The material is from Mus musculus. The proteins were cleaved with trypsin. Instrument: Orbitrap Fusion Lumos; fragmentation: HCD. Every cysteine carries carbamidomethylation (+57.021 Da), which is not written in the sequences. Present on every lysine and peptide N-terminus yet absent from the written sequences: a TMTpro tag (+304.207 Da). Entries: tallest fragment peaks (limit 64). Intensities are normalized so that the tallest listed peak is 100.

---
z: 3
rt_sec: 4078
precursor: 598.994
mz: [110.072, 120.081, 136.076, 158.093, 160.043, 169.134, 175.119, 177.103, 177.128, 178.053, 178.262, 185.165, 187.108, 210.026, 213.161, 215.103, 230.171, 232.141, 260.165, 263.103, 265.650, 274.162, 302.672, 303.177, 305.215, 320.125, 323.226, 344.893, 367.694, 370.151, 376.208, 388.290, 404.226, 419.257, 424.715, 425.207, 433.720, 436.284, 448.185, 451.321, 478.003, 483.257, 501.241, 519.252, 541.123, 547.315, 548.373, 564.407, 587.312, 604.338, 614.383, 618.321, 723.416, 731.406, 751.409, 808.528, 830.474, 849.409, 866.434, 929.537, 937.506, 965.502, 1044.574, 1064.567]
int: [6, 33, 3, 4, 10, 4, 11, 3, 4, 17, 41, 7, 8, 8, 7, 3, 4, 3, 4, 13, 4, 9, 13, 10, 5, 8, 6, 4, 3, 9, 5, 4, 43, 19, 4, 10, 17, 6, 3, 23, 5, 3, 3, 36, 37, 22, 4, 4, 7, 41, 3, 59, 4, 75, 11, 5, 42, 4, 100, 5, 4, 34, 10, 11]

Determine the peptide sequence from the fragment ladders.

The neutral mass of the precursor (m/z 598.994, 3+) is 1793.960 Da.

y ladder, starting at 19.018 for water plus a proton, read from the C-terminus:
y1 175.119: +156.101 = R
y2 232.141: +57.022 = G
y3 303.177: +71.036 = A
y4 404.226: +101.049 = T
y5 519.252: +115.026 = D
y6 618.321: +99.069 = V
y7 731.406: +113.085 = L/I
y8 830.474: +99.068 = V
y9 929.537: +99.063 = V
y10 1044.574: +115.037 = D
Delta mass, final y ion to intact peptide (MH+): 750.39 = an open gap

Start at 1.007 (a proton) and follow the b series from the N-terminus:
b1 419.257: +418.250 = N with the terminal +304.21
b2 547.315: +128.058 = Q
b3 604.338: +57.023 = G
b4 751.409: +147.071 = F
b5 866.434: +115.025 = D
b6 965.502: +99.068 = V
b7 1064.567: +99.065 = V

With a calculated mass of 1793.960 Da, NQGFDVVLVDTAGR is the matched peptide. Telling L from I takes more than these masses.

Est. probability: 99%
Assignments:
  866.434 b5+
  731.406 y7+
  618.321 y6+
  404.226 y4+
  830.474 y8+
  604.338 b3+
  519.252 y5+
  965.502 b6+
  120.081 imm F
  547.315 b2+
  419.257 b1+
  263.103 int(FD)
  751.409 b4+
  1064.567 b7+
  175.119 y1+
  303.177 y3+
  1044.574 y10+
  320.125 int(GFD)
  187.108 int(DV-CO)
  185.165 int(VL-CO)
  587.312 b3-NH3+
  213.161 int(VL)
  929.537 y9+
  305.215 cleaved tag
  849.409 b5-NH3+
  158.093 y1-NH3+
  937.506 a6+
  723.416 a4+
  215.103 int(DV)
  501.241 y5-H2O+
  232.141 y2+
  448.185 int(QGFD)